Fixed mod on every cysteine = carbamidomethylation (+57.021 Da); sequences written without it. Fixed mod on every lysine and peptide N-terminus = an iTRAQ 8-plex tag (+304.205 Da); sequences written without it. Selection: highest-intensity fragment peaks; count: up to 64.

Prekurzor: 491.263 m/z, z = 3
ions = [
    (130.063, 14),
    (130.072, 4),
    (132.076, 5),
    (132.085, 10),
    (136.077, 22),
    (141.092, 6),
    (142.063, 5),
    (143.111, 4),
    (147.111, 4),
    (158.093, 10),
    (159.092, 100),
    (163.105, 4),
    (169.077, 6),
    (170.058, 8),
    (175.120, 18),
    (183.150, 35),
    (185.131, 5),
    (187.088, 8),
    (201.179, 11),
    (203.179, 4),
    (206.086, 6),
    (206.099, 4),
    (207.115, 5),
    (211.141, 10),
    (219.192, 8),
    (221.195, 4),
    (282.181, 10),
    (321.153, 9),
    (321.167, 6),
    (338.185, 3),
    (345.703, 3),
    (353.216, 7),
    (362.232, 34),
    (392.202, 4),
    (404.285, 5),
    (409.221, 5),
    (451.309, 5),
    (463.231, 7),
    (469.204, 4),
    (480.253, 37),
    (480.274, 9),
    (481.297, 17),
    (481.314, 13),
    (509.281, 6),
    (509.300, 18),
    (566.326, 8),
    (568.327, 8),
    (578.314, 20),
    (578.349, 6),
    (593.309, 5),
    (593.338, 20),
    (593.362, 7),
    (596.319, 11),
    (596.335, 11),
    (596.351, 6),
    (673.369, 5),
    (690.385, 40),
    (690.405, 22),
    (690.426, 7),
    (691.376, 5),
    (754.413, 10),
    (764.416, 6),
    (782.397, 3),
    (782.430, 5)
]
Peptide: GFSWPIAAYR (prob. 0.99)
Formula: C64[13C]7H102N17[15N]O16
Theoretical neutral mass: 1470.7926 Da
Intensity explained: 55%
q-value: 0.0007
Ions assigned: 136.077 (imm. Y); 158.093 (y1-NH3); 159.092 (imm. W); 175.120 (y1); 282.181 (int(PIA)); 321.153 (y2-NH3); 338.185 (y2); 345.703 (y6^2+); 353.216 (int(PIAA)); 362.232 (b1); 409.221 (y3); 463.231 (y4-NH3); 480.253 (y4); 481.314 (a2); 509.300 (b2); 578.314 (b3-H2O); 593.338 (y5); 596.335 (b3); 673.369 (y6-NH3); 690.385 (y6); 764.416 (b4-H2O)

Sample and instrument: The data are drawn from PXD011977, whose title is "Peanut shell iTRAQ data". The origin of the sample is Arachis hypogaea. Experimental condition: run type: fraction series; material: shell; extract: high-pH reversed-phase peptide fraction; itraq channels: mixed treatment conditions. Proteins were cut into peptides with trypsin. Acquisition was done on TripleTOF 5600.